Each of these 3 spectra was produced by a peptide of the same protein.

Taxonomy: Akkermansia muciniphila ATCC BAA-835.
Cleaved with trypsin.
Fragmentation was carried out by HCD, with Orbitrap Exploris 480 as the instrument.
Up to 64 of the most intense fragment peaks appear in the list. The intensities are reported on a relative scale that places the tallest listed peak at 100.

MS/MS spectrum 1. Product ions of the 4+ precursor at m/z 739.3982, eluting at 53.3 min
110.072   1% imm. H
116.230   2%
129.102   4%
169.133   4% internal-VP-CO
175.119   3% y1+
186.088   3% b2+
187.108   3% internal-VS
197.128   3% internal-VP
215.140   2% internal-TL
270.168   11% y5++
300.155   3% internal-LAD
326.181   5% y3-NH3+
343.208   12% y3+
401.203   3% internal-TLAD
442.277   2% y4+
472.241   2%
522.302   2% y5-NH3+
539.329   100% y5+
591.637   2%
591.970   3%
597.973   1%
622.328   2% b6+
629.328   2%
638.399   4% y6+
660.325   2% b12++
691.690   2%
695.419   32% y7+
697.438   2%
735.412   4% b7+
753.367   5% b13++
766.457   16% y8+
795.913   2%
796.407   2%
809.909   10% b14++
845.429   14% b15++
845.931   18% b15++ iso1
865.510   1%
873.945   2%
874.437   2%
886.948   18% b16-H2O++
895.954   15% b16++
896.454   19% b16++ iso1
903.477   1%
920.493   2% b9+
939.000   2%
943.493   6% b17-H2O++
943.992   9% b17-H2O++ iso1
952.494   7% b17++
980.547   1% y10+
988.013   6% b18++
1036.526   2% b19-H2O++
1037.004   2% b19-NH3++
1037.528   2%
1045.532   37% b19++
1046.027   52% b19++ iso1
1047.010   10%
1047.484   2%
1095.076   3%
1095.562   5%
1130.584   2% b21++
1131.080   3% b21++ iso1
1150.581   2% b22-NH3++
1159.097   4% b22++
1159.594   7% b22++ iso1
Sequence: GQVSLHLGQFHDWLATLADVAGVPVPAR, high, 99%

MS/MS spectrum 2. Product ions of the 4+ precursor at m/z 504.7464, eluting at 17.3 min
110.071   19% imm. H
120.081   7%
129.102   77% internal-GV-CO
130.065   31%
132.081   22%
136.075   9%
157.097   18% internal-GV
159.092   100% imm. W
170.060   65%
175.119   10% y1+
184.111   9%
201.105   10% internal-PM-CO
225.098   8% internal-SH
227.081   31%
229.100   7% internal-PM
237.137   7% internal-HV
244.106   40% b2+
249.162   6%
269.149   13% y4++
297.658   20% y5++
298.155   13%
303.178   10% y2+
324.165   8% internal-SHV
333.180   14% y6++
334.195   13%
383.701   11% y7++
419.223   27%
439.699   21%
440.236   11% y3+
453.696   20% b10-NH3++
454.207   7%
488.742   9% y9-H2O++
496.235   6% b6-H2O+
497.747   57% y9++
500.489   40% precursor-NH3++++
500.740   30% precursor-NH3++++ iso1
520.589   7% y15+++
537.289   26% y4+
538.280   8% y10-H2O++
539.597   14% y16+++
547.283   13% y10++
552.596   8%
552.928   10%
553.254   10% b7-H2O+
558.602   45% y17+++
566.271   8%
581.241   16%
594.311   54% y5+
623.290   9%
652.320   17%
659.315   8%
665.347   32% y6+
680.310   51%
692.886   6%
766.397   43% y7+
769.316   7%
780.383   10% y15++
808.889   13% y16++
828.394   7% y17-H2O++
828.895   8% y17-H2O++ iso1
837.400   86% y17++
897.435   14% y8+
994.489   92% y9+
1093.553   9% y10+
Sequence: WGVGGGGQSHVPMTAGPHQR, high, 99%

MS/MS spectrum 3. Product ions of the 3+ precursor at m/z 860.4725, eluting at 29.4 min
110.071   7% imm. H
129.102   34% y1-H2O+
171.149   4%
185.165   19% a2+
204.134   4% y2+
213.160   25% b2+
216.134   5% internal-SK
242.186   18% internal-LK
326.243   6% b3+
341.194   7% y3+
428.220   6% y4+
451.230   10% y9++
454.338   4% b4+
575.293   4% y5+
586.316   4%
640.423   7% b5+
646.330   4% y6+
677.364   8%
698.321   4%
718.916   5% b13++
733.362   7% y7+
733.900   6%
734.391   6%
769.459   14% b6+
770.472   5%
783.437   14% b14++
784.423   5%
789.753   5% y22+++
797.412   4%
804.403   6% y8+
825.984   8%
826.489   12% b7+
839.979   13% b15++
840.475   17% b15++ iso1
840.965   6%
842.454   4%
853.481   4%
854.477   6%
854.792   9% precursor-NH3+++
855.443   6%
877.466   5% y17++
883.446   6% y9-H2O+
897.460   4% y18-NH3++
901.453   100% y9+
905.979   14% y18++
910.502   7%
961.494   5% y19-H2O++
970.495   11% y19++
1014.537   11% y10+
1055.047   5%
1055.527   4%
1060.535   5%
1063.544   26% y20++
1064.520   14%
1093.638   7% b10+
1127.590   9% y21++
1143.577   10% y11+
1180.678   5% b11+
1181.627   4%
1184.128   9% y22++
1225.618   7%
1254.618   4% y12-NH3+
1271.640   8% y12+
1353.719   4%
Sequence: LVLKWEGPGLSKQEIPASAFSHGK, high, 99%

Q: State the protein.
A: Sulfatase (Amuc_0451, B2UNH7).

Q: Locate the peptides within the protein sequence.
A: WGVGGGGQSHVPMTAGPHQR (148-167), GQVSLHLGQFHDWLATLADVAGVPVPAR (405-432), LVLKWEGPGLSKQEIPASAFSHGK (693-716).

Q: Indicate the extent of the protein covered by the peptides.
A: They cover 72 of 719 residues (10%).